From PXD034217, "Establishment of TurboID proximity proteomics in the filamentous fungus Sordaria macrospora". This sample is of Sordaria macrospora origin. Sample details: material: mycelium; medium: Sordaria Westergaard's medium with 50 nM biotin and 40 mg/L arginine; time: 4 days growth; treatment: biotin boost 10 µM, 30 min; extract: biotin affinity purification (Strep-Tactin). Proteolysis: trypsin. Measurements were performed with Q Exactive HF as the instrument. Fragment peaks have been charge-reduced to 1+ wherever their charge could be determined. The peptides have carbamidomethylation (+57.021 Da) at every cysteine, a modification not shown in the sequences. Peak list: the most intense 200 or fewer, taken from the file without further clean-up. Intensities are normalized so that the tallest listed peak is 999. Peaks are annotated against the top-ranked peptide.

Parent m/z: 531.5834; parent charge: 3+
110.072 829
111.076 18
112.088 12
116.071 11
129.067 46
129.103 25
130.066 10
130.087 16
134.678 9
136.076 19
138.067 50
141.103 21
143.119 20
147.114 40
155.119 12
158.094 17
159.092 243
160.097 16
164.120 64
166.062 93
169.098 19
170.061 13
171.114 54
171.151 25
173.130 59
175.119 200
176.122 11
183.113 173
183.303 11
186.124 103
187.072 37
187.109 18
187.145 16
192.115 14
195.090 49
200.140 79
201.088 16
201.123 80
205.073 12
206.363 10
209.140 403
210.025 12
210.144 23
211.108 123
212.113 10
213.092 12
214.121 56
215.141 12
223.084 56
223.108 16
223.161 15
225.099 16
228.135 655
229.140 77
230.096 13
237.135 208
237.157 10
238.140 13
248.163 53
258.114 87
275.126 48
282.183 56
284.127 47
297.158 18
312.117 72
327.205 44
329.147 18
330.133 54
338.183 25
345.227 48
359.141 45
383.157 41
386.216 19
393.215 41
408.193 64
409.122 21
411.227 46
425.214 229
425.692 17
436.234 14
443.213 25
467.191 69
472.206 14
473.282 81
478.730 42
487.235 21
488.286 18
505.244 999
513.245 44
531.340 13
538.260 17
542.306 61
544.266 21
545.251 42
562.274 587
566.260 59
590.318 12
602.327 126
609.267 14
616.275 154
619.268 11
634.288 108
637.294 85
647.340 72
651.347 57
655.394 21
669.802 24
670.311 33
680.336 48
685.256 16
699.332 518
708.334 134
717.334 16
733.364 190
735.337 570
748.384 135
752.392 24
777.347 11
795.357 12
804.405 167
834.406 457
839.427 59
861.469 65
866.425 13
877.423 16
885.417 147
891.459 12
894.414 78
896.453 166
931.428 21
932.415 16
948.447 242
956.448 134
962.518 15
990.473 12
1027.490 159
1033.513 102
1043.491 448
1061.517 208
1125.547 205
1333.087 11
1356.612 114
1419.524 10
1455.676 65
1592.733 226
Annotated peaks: y1 175.119 | y2 338.183 | y3 425.214 | y4 562.274 | y5 699.332 | y6 885.417 | y6^2 443.213 | y7 956.448 | y7^2 478.730 | y8 1027.490 | y11 1356.612 | y12 1455.676 | b2 237.135 | b4 467.191 | b5 566.260 | b6 637.294 | b7 708.334 | b8 894.414 | y1-17 158.094 | y3-17 408.193 | y4-18 544.266 | y4-17 545.251 | y8-18^2 505.244 | y11-18^2 669.802 | a2 209.140 | a5 538.260 | a7 680.336 | precursor 1592.733 | int. VA-28 143.119 | int. VA 171.114 | int. HS 225.099 | int. HH 275.126 | int. VS[Formyl]D-18 312.117 | int. VS[Formyl]D 330.133 | H immonium 110.072 | R-17 immonium 112.088 | Y immonium 136.076 | W immonium 159.092 | H immonium+i 111.076 | W immonium+i 160.097 | y1+i 176.122 | a2+i 210.144 | b2+i 238.140
Suggested sequence: HVS[Formyl]DVAAWHHSYR
Posterior probability: 90%
Other possibilities: nothing close
Modifications: formylation on S3
Chemical formula: C71H97N23O20
Theoretical neutral mass: 1591.7280 Da
Bonds covered: 11 of 12
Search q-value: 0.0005
Protein: Uncharacterized protein (SMACR_05559, A0A8S8ZTV1)
Location: 132-144
Observed mass: 1591.728 Da
Order not shown by the fragments: S3-D4